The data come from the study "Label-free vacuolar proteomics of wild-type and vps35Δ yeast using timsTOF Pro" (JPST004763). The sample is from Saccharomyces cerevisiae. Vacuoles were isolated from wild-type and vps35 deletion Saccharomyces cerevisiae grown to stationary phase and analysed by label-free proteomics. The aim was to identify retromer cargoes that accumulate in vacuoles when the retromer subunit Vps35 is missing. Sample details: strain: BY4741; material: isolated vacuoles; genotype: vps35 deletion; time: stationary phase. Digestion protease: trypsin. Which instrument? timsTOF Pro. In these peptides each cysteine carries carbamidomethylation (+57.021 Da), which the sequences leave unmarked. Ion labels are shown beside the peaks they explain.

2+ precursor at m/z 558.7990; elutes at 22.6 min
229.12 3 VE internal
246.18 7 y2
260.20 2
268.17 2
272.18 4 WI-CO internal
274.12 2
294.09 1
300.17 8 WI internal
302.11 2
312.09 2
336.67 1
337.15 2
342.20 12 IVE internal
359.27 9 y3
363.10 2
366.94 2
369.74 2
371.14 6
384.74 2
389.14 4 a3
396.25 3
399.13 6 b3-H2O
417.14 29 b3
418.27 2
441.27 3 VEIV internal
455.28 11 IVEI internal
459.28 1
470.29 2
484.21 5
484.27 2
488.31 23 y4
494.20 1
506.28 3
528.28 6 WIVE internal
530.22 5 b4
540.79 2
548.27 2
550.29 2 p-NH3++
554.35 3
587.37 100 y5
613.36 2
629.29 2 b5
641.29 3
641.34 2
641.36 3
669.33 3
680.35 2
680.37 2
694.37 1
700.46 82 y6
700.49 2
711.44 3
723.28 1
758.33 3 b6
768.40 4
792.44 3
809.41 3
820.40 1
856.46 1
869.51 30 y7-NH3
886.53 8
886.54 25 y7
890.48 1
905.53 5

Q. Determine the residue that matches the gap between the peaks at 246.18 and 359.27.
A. The peaks are 113.09 apart, matching leucine or isoleucine (L/I) with residue mass 113.08.

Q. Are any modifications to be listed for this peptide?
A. No.

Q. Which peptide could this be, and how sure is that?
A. DDWIVEIVK (prob. 99%)

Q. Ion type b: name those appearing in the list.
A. b3, b4, b5 and b6.

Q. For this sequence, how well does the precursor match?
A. Error in ppm: -2.5 (calculated m/z 558.8004).

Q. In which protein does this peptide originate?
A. Dolichyl-phosphate-mannose--protein mannosyltransferase 6 (PMT6, P42934), residues 460 to 468.

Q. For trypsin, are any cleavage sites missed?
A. Count: 0.